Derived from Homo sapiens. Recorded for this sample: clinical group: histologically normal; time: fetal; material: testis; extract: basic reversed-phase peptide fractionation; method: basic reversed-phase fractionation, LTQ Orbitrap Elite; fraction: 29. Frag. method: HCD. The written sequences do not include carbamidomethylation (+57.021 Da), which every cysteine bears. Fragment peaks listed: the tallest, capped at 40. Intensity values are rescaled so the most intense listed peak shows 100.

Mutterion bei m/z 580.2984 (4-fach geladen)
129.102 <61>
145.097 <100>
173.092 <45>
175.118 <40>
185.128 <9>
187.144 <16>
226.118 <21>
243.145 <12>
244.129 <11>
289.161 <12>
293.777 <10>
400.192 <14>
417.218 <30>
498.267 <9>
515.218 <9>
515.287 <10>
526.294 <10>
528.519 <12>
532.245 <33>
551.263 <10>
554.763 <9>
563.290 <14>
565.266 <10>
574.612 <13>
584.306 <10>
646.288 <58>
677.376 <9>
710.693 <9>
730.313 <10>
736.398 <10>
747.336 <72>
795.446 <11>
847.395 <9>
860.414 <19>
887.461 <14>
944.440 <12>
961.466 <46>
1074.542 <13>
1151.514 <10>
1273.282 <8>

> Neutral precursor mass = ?
The value is 2317.164 Da, the product of (m/z − 1.00728) and 4.

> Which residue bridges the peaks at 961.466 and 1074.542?
gap=113.076; residue=leucine or isoleucine (L/I); residue mass=113.084

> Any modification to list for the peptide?
Modifications to report: none.

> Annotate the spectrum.
145.10 a2; 747.34 y6; 646.29 y5; 961.47 y8; 173.09 b2; 175.12 y1; 532.25 y4; 417.22 y3; 860.41 y7; 400.19 y3-NH3; 887.46 y16++; 1074.54 y9; 243.15 internal NK; 289.16 y2; 944.44 y8-NH3; 244.13 internal DK; 730.31 y6-NH3; 515.22 y4-NH3

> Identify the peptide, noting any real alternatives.
TAEDKGTGNKNKITITNDQNR
Certainty: 99%

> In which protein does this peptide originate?
Endoplasmic reticulum chaperone BiP (HSPA5, P11021), residues 512 to 532.

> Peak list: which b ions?
b2.

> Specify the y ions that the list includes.
y1, y2, y3, y4, y5, y6, y7, y8, y9 and y16.

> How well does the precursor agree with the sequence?
With a calculated m/z of 580.2978, the error comes to +1.0 ppm.